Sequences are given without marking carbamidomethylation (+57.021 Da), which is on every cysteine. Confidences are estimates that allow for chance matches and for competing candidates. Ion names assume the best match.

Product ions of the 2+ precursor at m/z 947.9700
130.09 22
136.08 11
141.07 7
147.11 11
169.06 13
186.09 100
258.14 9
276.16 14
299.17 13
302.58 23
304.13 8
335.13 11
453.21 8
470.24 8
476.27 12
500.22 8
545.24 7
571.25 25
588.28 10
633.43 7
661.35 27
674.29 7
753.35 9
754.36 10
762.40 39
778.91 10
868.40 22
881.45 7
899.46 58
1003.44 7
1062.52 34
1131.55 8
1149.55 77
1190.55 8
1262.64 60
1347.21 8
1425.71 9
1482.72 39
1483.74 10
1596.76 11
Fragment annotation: 130.09 (y1-NH3), 136.08 (imm Y), 147.11 (y1), 169.06 (b2-NH3), 186.09 (b2), 258.14 (y2-H2O), 276.16 (y2), 299.17 (b3), 335.13 (internal-NGY), 453.21 (b5-NH3), 470.24 (b5), 476.27 (y4), 661.35 (y6), 762.40 (y7), 881.45 (y8-H2O), 899.46 (y8), 1062.52 (y9), 1131.55 (y10-H2O), 1149.55 (y10), 1262.64 (y11), 1425.71 (y12), 1482.72 (y13), 1596.76 (y14)
Assignment: ANLNGYLSYHTGQSLEK
Confidence in the match: 0.99
Modifications: none
Chemical formula: C83H127N23O28
Theoretical neutral mass: 1893.9221 Da
Precursor mass error: +1.8 ppm
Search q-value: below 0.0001
Protein: ATP-dependent Clp protease proteolytic subunit (KK1_030780, A0A151RYF7)
Precursor neutral mass: 1893.925 Da

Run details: This one is from Cajanus cajan. Recorded for this sample: material: leaf. Protease: trypsin. The experiment used Q Exactive HF as its mass spectrometer.